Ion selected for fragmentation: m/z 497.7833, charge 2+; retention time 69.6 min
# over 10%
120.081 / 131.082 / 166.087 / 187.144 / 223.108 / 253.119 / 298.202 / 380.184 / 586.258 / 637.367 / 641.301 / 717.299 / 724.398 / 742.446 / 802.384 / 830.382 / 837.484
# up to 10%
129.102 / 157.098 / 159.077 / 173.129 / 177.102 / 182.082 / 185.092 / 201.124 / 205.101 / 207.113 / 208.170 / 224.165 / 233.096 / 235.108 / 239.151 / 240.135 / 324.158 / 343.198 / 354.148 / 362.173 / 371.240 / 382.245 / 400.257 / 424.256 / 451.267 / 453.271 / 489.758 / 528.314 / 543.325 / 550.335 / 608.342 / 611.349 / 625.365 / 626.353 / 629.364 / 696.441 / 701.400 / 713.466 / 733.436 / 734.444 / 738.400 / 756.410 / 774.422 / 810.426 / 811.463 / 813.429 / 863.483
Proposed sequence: GKTIQTISF
Assignment confidence: 0.99
Chemical formula: C45H75N11O14
Monoisotopic mass: 993.5495 Da
Precursor error: +2.6 ppm
Stretches of unproven order: G1-I4
Labelled peaks:
| m/z | ion |
|---|---|
| 166.087 | y1 |
| 253.119 | y2 |
| 400.257 | b4 |
| 528.314 | b5 |
| 629.364 | b6 |
| 742.446 | b7 |
| 235.108 | y2-18 |
| 382.245 | b4-18 |
| 611.349 | b6-18 |
| 811.463 | b8-18 |
| 343.198 | internal-TIQ |
| 120.081 | imm. F |

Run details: Species sampled: Homo sapiens. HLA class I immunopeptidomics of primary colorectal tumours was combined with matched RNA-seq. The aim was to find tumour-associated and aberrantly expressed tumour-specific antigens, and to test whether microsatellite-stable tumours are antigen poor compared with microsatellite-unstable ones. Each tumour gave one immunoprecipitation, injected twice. Recorded for this sample: material: primary tumor tissue (colon); clinical group: colorectal adenocarcinoma; extract: HLA class I peptides (W6/32 immunoprecipitation). Enzyme field: none; sample not digested. The peptides were measured on Orbitrap Ascend.